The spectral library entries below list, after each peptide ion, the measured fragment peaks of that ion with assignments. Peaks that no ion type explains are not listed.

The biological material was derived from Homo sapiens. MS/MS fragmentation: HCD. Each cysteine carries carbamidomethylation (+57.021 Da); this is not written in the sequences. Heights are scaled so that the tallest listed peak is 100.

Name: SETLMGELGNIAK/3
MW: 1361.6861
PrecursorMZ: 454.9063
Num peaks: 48
129.103 11 y1-H2O
130.087 6 y1-NH3
143.119 2 int LG-CO
147.114 13 y1
159.078 7 int GE-CO
171.114 3 int LG
172.073 16 int GN
187.073 20 int GE
187.146 21 int TL-CO
189.071 3 int MG
189.088 22 a2
197.130 8 int TL-H2O
200.141 8 y2-H2O
213.089 4 int ET-H2O
215.141 13 int TL
217.084 32 b2
217.138 3 int LM-CO
218.152 32 y2
228.138 4 int NI
231.099 1 int ET
245.134 2 int LM
285.158 37 int LGN
300.121 49 b3-H2O
300.157 2 int GEL
308.196 8 y6^2+
318.133 37 b3
331.236 12 y3
346.181 1 int TLM
356.195 12 int GNIA
398.242 3 int LGNI
413.206 24 b4-H2O
428.251 3 y4-NH3
431.217 14 b4
445.280 10 y4
485.274 4 y5-NH3
502.302 100 y5
544.249 4 b5-H2O
562.258 3 b5
601.268 8 b6-H2O
615.387 47 y6
619.279 3 b6
726.425 4 y7-H2O
730.309 6 b7-H2O
744.435 4 y7
748.323 3 b7
783.445 7 y8-H2O
801.451 20 y8
932.495 7 y9
ID confidence: very high

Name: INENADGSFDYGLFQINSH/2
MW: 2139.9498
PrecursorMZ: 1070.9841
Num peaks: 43
101.071 8 immonium Q
102.055 5 immonium E
110.072 45 immonium H
120.081 42 immonium F
136.076 25 immonium Y
143.117 6 int GL-CO
156.077 100 y1
171.112 4 int GL
186.088 9 int NA
200.139 9 a2
202.083 6 int NS
211.107 26 b2-NH3
216.098 18 int NE-CO
225.098 29 y2-H2O
226.081 42 int NE-H2O
228.134 90 b2
243.108 61 y2
244.092 72 int NE
276.134 30 int FQ
297.119 9 int ENA-H2O
315.128 6 int ENA
336.118 7 int DYG
340.125 27 y3-NH3
357.146 59 y3
358.136 29 int NEN
389.216 17 int LFQ
429.172 36 int NENA
453.208 10 b4-H2O
454.191 8 b4-NH3
470.235 47 y4
542.254 7 b5
580.287 10 y5-H2O
581.270 45 y5-NH3
598.297 33 y5
640.253 9 b6-NH3
657.290 7 b6
728.330 9 y6-NH3
745.365 43 y6
915.467 22 y8
1078.533 10 y9
1193.543 8 y10
1340.634 9 y11
1484.669 8 y13
ID confidence: very high